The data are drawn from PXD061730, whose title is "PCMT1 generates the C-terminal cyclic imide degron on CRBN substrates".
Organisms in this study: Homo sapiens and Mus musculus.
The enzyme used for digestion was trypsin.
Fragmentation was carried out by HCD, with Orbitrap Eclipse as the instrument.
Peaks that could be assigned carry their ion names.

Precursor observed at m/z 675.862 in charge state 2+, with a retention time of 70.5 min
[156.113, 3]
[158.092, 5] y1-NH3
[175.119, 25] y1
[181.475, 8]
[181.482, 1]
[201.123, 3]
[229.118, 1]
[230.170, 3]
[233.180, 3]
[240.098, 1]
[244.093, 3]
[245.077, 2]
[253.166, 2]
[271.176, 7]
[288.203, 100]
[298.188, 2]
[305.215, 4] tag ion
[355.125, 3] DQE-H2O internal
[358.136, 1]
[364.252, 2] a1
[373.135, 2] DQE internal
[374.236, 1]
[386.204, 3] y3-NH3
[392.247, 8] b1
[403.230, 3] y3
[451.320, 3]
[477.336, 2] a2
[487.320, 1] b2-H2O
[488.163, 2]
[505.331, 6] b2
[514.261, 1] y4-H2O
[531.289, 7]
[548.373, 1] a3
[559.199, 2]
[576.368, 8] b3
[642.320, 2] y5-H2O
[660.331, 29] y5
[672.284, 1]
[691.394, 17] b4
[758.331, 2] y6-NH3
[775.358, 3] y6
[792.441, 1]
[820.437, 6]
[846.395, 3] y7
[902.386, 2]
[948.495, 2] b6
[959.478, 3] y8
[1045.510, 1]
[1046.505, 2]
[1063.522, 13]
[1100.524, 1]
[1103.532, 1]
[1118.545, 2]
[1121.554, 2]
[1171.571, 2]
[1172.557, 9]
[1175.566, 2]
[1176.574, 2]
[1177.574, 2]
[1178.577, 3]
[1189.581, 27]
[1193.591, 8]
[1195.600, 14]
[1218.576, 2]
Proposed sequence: [TMTpro]-SLADQEEVR [weak, 55%]; alternatively [TMTpro]-SLADEQEVR [weak, 45%]